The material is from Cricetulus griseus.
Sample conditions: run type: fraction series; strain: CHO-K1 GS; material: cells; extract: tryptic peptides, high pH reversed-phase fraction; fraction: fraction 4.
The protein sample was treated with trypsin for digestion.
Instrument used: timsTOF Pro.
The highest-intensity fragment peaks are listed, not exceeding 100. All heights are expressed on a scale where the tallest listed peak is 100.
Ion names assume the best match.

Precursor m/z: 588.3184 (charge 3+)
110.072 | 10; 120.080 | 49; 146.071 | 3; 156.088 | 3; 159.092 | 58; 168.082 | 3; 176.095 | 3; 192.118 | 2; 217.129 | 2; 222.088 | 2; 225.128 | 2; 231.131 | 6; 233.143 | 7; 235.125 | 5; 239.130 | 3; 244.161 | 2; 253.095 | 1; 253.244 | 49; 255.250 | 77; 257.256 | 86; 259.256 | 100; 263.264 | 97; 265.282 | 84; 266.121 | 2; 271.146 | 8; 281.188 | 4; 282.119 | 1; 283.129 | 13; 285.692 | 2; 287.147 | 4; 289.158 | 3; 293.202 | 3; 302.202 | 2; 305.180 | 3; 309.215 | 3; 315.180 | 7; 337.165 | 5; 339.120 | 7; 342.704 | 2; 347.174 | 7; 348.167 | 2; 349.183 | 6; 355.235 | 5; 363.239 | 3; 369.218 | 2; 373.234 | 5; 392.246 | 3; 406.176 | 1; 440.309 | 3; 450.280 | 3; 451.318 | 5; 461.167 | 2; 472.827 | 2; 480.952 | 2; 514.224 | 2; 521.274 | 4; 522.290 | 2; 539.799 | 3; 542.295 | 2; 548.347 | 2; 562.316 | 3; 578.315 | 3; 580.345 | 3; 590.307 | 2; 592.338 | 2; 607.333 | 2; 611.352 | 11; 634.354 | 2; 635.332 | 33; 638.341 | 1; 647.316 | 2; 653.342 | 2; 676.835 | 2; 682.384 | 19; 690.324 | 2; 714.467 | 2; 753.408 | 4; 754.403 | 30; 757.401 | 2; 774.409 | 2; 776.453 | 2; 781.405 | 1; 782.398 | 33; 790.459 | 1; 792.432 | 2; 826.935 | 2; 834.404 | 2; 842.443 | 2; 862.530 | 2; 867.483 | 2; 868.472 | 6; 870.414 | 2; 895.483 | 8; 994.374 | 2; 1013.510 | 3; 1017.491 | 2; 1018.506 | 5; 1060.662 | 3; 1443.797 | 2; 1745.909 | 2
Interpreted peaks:
  120.080 imm F
  159.092 imm W
  392.246 b1
  451.318 y1
  578.315 b3
  607.333 a4
  611.352 y2
  635.332 b4
  682.384 y3
  754.403 a5
  782.398 b5
  867.483 a6
  868.472 y4
  895.483 b6
Best hit: (tmtpro)-SEGGFIWAC(cam)K(tmtpro)
ID confidence: firm
Close rivals: none
Mods: a TMTpro tag on the N-terminus, carbamidomethylation on C9 and a TMTpro tag on K10 | Precursor mass error: -2.0 ppm | Matched intensity: 26% | Backbone bonds with an ion: 8 of 9 | Residues whose order the peaks leave open: E2-G3